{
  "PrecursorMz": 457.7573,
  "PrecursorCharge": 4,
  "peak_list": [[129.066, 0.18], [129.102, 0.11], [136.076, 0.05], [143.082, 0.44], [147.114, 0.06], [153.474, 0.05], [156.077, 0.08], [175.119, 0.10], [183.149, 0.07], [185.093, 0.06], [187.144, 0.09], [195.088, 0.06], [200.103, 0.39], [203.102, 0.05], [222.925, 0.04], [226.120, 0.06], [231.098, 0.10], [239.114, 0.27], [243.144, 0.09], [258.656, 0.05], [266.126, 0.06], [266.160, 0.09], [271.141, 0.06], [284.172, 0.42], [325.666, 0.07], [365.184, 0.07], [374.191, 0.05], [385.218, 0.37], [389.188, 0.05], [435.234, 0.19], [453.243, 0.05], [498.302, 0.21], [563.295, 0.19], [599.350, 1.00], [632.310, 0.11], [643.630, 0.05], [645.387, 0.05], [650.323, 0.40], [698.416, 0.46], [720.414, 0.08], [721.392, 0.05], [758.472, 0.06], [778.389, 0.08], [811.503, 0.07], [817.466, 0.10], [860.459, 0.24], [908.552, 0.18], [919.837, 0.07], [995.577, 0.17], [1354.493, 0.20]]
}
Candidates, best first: {"AAGAPSIHQSPLVTITHK": "99%"}
PTMs: none; Chemical formula: C81H134N24O24; Calculated mass: 1827.0003 Da; Precursor error: -0.1 ppm; Matched intensity: 73%; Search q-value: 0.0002; From protein: homoisocitrate dehydrogenase (BJF96_g1131, A0A2J8D203); Position in protein: 176-193; Species: Verticillium dahliae; Neutral mass: 1827.000 Da; Residues the ladder does not order: P5-Q9
Peak annotations:
* 147.11 = y1
* 284.17 = y2
* 385.22 = y3
* 498.30 = y4
* 599.35 = y5
* 698.42 = y6
* 811.50 = y7
* 908.55 = y8
* 995.58 = y9
* 143.08 = b2
* 200.10 = b3
* 271.14 = b4
* 129.10 = y1-H2O
* 266.16 = y2-H2O
* 243.14 = a4
* 129.07 = internal AG
* 185.09 = internal PS
* 226.12 = internal GAP
* 239.11 = internal TH
* 266.13 = internal HQ
* 435.23 = internal PSIH
* 453.24 = internal TITH
* 563.30 = internal PSIHQ
* 650.32 = internal PSIHQS

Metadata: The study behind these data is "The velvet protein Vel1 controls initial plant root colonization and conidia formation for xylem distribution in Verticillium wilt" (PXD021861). The material is from Verticillium dahliae JR2. Recorded for this sample: strain: JR2; material: mycelium; medium: potato dextrose medium; time: 72 h growth; extract: GFP-Trap affinity pull-down. Digestion enzyme: trypsin. Analysis was carried out on Q Exactive HF. The peak lists were processed by MaxQuant, which moves fragments of known charge to their 1+ m/z.